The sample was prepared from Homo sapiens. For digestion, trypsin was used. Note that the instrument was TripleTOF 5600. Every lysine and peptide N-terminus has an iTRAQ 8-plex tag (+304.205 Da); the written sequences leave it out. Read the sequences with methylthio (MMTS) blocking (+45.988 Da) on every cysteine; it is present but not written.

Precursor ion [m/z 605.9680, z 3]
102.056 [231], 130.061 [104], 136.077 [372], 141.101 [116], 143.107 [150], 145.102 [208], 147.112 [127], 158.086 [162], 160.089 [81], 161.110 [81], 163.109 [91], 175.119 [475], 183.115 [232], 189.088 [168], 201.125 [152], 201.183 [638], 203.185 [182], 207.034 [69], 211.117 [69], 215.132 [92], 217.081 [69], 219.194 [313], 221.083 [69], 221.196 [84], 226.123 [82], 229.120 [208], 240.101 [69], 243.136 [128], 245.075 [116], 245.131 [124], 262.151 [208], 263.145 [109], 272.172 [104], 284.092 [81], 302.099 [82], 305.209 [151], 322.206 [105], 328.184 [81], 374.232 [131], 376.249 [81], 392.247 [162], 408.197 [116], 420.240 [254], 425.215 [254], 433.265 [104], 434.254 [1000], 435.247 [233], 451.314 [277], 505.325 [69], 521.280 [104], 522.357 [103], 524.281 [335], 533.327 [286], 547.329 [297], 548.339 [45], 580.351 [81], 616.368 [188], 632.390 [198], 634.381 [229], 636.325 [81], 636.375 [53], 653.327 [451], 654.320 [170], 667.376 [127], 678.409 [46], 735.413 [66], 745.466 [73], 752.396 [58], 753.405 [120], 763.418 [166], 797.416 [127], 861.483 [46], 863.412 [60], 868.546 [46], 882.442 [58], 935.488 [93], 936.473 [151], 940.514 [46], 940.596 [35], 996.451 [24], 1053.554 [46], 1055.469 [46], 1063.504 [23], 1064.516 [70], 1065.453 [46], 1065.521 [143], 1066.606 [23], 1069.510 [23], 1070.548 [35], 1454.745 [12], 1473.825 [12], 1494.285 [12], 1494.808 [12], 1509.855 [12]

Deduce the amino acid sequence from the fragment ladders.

Neutral precursor mass: 1814.882 Da, from m/z 605.9680 at charge 3+.

y series, C-terminal residue first, counted from water plus a proton (19.018):
y1 175.119: +156.101 = R
y2 262.151: +87.032 = S
y3 425.215: +163.064 = Y
y4 524.281: +99.066 = V
y5 653.327: +129.046 = E
y6 752.396: +99.069 = V
y8 996.451: +244.055 = tentatively D + E, order unknown
Subtract the last y ion from the whole peptide (MH+): 819.44 = a gap (residues unknown)

For the b series, read from the N-terminus and start from a proton (1.007):
b1 434.254: +433.247 = E with the terminal +304.21
b2 547.329: +113.075 = L/I
b3 634.381: +87.052 = S
b4 763.418: +129.037 = E
b? 1064.516: +301.098 = tentatively D + W, order unknown

b 763.418 plus y 996.451 differs from the neutral mass plus two protons by 57.03 = G

What the steps support is ELSEG<244.055>VEVYSR; they leave the rest open. I and L are not distinguished.

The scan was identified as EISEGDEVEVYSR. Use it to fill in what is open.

- DE: calculated 244.070, observed 244.055
The peptide's calculated mass is 1814.884 Da.

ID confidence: 0.99
Peak assignments:
102.056  imm E
136.077  imm Y
175.119  y1
262.151  y2
302.099  int EGD
425.215  y3
434.254  b1
524.281  y4
547.329  b2
616.368  b3-H2O
634.381  b3
653.327  y5
752.396  y6
763.418  b4
863.412  y7-H2O
996.451  y8
1064.516  b7